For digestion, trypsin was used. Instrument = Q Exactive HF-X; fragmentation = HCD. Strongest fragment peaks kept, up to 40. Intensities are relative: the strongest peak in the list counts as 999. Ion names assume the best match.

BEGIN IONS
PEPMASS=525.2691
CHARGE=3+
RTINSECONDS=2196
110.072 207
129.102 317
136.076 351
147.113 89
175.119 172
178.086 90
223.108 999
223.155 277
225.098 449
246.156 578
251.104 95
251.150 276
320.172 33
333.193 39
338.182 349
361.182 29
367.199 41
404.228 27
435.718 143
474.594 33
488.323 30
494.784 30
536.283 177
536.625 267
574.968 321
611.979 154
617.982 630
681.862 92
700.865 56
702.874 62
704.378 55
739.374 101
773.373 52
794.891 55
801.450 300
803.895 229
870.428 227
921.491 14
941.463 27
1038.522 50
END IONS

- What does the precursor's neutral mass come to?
  1572.785 Da; that is (m/z − 1.00728) times 3.

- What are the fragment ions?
  110.07: H immonium, 129.10: y1-18, 147.11: y1, 225.10: b2, 320.17: b3-18, 333.19: y2, 338.18: b3, 367.20: internal PTPA, 404.23: y3, 435.72: y7^2+, 536.28: b5, 704.38: b7, 773.37: y6, 870.43: y7, 941.46: y8, 1038.52: y9

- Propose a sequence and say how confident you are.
  SHIPTPAPMTHAWK
Assignment confidence: confident, 99%
Alternatives: none found

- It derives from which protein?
  Myb-related protein B (Mybl2, P48972), residues 655 to 668.